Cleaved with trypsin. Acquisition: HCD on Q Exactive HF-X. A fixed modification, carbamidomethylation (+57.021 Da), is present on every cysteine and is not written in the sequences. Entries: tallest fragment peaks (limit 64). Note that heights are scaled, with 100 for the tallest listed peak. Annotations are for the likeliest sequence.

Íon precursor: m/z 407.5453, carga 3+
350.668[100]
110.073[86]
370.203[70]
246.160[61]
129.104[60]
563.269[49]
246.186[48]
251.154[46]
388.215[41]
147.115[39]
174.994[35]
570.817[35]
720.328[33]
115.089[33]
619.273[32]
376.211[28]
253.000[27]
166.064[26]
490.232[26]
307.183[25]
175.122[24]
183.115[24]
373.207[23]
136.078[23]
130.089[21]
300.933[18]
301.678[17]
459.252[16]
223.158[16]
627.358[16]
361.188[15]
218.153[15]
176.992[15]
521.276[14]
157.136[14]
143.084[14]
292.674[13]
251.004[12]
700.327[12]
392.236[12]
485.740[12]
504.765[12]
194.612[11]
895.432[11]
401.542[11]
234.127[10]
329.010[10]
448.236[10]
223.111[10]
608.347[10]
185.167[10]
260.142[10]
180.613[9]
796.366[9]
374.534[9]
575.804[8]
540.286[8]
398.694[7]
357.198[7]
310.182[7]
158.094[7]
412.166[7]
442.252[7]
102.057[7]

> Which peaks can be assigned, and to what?
175.122 [y_1], 246.160 [y_2], 361.188 [y_3], 490.232 [y_4], 619.273 [y_5], 720.328 [y_6], 485.740 [y_8²⁺], 251.154 [b_2], 388.215 [b_3], 194.612 [b_3²⁺], 301.678 [b_5²⁺], 158.094 [y_1-NH3], 370.203 [b_3-H2O], 292.674 [b_5-H2O²⁺], 357.198 [b_6-H2O²⁺], 223.158 [a_2], 401.542 [parent-H2O³⁺], 102.057 [immonium E], 110.073 [immonium H]

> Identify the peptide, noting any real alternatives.
HIHITEEDAR (0.99)

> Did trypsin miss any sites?
Missed sites: 0.